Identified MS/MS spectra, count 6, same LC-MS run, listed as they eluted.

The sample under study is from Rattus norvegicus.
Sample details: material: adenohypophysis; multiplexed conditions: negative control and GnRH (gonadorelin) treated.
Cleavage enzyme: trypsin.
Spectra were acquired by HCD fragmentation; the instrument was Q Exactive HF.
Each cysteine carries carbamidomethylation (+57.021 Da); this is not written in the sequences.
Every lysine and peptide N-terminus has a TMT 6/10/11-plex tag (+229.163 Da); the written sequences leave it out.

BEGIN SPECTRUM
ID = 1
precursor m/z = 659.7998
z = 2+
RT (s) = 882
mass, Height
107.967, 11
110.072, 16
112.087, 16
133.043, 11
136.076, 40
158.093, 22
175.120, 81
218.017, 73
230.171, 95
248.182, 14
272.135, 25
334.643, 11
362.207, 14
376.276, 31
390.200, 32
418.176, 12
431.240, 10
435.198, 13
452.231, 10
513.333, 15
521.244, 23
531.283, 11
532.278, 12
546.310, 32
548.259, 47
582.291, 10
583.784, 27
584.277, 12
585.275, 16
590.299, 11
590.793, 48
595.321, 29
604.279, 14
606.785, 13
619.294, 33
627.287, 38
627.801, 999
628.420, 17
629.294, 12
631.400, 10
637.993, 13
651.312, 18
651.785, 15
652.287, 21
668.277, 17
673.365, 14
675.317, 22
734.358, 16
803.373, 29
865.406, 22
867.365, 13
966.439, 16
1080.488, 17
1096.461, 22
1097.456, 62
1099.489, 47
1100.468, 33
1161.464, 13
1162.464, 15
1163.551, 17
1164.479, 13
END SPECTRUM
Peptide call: CMM[Oxidation]AQYNR
Est. probability: 0.85
Alternatives: anything else - 0.15
Annotated peaks:
immonium R-NH3: 112.087
immonium C(cam): 133.043
immonium Y: 136.076
y1-NH3: 158.093
y1: 175.120
intact tag: 230.171
y2-NH3: 272.135
a1: 362.207
b1: 390.200
y3-NH3: 435.198
y3: 452.231
b2: 521.244
b3-CH4SO: 604.279
prec-CH4SO²⁺: 627.801
y5: 651.312
b3: 668.277
b4-CH4SO: 675.317
y6-CH4SO: 734.358
b5-CH4SO: 803.373
b5: 867.365
b6-CH4SO: 966.439
b7-CH4SO: 1080.488

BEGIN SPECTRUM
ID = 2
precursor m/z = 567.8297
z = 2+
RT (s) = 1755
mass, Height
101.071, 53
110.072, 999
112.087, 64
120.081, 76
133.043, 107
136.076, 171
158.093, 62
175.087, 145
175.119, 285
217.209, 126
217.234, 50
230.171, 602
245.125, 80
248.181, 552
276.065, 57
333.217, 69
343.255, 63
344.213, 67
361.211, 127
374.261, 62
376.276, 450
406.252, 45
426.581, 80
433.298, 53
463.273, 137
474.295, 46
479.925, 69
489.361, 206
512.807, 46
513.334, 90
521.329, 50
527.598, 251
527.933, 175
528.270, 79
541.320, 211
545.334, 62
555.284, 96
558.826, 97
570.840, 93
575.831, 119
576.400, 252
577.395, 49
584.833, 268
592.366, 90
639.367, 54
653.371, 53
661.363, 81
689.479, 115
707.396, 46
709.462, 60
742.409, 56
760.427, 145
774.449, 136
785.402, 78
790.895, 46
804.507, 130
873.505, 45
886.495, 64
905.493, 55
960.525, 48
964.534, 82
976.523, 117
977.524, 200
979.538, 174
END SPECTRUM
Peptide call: MLAAGSISR
Est. probability: 0.99
Annotated peaks:
immonium R-NH3: 112.087
y1-NH3: 158.093
y1: 175.119
intact tag: 230.171
y2-NH3: 245.125
a1: 333.217
b1: 361.211
b2: 474.295
b3: 545.334
prec-H2O²⁺: 558.826
y7: 661.363
b6-H2O: 742.409
b6: 760.427
y8: 774.449
b7: 873.505
b8: 960.525

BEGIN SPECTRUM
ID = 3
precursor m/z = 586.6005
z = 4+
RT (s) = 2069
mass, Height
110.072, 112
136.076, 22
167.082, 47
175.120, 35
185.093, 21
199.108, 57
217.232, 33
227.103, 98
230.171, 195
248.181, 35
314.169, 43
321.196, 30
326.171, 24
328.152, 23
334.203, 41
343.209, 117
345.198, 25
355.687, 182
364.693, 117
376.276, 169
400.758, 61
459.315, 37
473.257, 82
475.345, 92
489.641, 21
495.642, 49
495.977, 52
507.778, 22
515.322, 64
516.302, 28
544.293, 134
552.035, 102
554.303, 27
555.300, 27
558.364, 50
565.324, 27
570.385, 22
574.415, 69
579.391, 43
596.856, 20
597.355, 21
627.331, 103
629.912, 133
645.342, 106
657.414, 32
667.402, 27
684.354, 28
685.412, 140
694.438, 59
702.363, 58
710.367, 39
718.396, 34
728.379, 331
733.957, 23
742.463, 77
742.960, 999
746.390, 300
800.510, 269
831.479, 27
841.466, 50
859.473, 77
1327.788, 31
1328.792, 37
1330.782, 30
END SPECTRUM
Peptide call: DAGATTIPETKPEVVK
Est. probability: 0.99
Annotated peaks:
PE-CO internal: 199.108
PE internal: 227.103
intact tag: 230.171
PEV internal: 326.171
PET internal: 328.152
b1: 345.198
y1: 376.276
y5²⁺: 400.758
TK internal: 459.315
b3: 473.257
y2: 475.345
y9³⁺: 495.642
y9³⁺ isotope: 495.977
a4: 516.302
b4: 544.293
y6-H2O²⁺: 570.385
y3: 574.415
y6²⁺: 579.391
b5-H2O: 627.331
y7²⁺: 629.912
b5: 645.342
PETK internal: 685.412
y8²⁺: 694.438
a6: 718.396
b6-H2O: 728.379
y9-H2O²⁺: 733.957
y9²⁺: 742.960
b6: 746.390
y5: 800.510
a7: 831.479
b7-H2O: 841.466
b7: 859.473

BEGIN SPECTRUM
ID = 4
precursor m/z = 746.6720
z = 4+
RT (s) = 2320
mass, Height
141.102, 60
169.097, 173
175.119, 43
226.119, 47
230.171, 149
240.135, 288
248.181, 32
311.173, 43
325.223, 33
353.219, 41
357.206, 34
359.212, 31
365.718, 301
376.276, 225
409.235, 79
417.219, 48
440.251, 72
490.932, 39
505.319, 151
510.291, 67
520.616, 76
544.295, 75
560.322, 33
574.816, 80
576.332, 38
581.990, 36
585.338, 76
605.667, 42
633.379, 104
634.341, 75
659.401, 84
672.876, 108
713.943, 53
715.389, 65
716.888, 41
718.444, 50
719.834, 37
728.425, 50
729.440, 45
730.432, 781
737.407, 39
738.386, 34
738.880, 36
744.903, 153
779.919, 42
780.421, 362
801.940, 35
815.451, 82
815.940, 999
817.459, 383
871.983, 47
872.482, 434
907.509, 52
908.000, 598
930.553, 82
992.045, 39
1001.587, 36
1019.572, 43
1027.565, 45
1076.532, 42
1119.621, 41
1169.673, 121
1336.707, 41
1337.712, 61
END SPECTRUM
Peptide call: TDKTDEPVSGAAIAPAALSPQEK
Est. probability: 0.99
Annotated peaks:
AP-CO internal: 141.102
AP internal: 169.097
PQ internal: 226.119
intact tag: 230.171
APA internal: 240.135
APAA internal: 311.173
AIAP internal: 353.219
y4-NH3²⁺: 357.206
y4²⁺: 365.718
y1: 376.276
y5²⁺: 409.235
PAALS internal: 440.251
y2: 505.319
b5²⁺: 510.291
b6²⁺: 574.816
y9-H2O²⁺: 576.332
y9²⁺: 585.338
y3: 633.379
b8²⁺: 672.876
y4: 730.432
b10²⁺: 744.903
b11²⁺: 780.421
b12²⁺: 815.940
y5: 817.459
b13²⁺: 872.482
b14²⁺: 908.000
y6: 930.553
b16²⁺: 992.045
y7: 1001.587
b5: 1019.572
b17²⁺: 1027.565
y9: 1169.673

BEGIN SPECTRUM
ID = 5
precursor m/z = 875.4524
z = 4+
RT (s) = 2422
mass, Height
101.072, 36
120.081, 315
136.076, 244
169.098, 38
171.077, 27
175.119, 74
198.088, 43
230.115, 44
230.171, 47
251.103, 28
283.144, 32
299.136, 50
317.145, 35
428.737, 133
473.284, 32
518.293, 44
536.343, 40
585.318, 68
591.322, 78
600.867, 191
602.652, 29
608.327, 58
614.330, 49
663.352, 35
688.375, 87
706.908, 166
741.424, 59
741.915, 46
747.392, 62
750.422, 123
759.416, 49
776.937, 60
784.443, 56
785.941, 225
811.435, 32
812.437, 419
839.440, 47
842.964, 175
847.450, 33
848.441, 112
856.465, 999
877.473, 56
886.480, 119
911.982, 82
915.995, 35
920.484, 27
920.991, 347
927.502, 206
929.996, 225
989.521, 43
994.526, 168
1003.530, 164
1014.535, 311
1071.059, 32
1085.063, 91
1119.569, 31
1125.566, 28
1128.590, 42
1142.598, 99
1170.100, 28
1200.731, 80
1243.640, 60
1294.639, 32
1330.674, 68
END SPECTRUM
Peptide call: KLELEEPDSANSSFYSTQSAPASQANLR
Est. probability: 0.99
Annotated peaks:
immonium Q: 101.072
immonium F: 120.081
immonium Y: 136.076
AP internal: 169.098
y1: 175.119
TQ internal: 230.115
intact tag: 230.171
YS internal: 251.103
STQ-H2O internal: 299.136
STQ internal: 317.145
y8²⁺: 428.737
y4: 473.284
b5²⁺: 536.343
b6²⁺: 600.867
y6: 688.375
b8²⁺: 706.908
b9-H2O²⁺: 741.424
b9-NH3²⁺: 741.915
b9²⁺: 750.422
y7: 759.416
b10-H2O²⁺: 776.937
b10²⁺: 785.941
y8-NH3: 839.440
b11²⁺: 842.964
y8: 856.465
b12-H2O²⁺: 877.473
b12²⁺: 886.480
b13-H2O²⁺: 920.991
y9: 927.502
b13²⁺: 929.996
b14-H2O²⁺: 994.526
b14²⁺: 1003.530
y10: 1014.535
b15²⁺: 1085.063
b16-H2O²⁺: 1119.569
y11-NH3: 1125.566
y11: 1142.598
b17-H2O²⁺: 1170.100
b6: 1200.731
y12: 1243.640
y13: 1330.674

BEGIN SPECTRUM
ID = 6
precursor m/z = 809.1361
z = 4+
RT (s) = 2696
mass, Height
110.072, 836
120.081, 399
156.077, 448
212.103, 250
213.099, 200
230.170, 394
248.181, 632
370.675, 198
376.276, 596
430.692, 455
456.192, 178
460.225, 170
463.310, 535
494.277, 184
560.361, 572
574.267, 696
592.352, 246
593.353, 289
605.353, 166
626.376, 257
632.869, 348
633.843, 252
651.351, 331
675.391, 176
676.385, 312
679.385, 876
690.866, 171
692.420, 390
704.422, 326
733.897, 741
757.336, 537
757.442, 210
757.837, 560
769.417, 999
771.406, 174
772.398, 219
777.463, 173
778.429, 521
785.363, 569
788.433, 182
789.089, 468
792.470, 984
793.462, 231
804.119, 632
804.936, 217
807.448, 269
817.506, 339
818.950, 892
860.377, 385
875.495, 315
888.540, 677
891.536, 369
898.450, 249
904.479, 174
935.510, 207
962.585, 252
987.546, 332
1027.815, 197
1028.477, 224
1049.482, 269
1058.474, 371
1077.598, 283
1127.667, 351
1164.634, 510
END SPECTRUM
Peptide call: YSLVDQTSGDQSPLPPCTPTPPCAEMR
Est. probability: 0.90
Annotated peaks:
intact tag: 230.170
y7²⁺: 430.692
b3: 593.353
b4: 692.420
y13²⁺: 757.336
y13²⁺ isotope: 757.837
b5: 807.448
y7: 860.377
b6: 935.510
y9: 1058.474